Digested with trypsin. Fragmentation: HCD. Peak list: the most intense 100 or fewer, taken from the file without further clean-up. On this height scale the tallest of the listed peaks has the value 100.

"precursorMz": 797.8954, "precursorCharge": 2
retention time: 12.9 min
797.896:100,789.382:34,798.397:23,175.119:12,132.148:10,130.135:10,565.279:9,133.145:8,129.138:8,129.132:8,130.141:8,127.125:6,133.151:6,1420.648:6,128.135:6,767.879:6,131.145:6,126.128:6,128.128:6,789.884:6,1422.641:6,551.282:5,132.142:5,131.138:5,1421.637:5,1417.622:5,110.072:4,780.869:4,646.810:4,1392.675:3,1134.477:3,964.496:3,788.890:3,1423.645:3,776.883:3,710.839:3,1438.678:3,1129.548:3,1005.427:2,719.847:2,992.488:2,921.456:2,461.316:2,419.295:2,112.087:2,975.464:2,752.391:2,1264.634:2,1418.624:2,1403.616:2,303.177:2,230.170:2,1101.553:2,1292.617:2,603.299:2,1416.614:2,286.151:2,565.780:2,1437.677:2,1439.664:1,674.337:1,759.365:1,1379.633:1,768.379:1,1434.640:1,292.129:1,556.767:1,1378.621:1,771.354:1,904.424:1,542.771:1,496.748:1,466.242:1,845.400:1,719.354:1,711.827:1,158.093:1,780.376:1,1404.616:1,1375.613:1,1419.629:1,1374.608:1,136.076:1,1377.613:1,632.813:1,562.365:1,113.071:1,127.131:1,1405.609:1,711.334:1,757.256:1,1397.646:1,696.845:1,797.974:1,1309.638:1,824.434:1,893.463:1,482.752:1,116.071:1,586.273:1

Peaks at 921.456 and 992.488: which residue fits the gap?
Observed 71.032, residue mass 71.037, matched to alanine (A).

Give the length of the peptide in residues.
A total of 10 residues.

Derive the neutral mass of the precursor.
First m/z − 1.00728, then × 2: 1593.776 Da.

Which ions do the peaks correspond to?
immonium H 110.07, immonium R-NH3 112.09, reporter 126.13, reporter 127.13, reporter 127.13, reporter 128.13, reporter 128.14, reporter 129.13, reporter 129.14, reporter 130.14, reporter 130.14, reporter 131.14, reporter 131.15, reporter 132.14, reporter 132.15, reporter 133.15, reporter 133.15, immonium Y 136.08, y1-NH3 158.09, y1 175.12, y2-NH3 286.15, int YQ 292.13, y2 303.18, b1 461.32, y3 466.24, b6++ 496.75, b7-NH3++ 556.77, a2 562.37, b7++ 565.28, b7++ 13C 565.78, y4-NH3 586.27, y4 603.30, b8++ 646.81, y5 674.34, b9++ 710.84, b9++ 13C 711.33, y6-NH3 771.35, p-H2O++ 788.89, p-NH3++ 789.38, p-NH3++ 13C 789.88, p++ 797.90, p++ 13C 798.40, y7 845.40, a5 893.46, b5-NH3 904.42, b5 921.46, a6 964.50, b6-NH3 975.46, b6 992.49, y8 1005.43, a7 1101.55, b7 1129.55, y9 1134.48, b8 1292.62

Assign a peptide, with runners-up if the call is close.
{"(+304.21)-REC(+57.02)GNAHYQR": "99%"}

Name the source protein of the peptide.
Peptidyl-prolyl cis-trans isomerase FKBP8 (FKBP8, Q14318, Homo sapiens), residues 225 to 234.

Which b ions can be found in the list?
b1, b5, b6, b7, b8 and b9.

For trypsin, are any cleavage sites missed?
The number of missed sites is 1: after R1.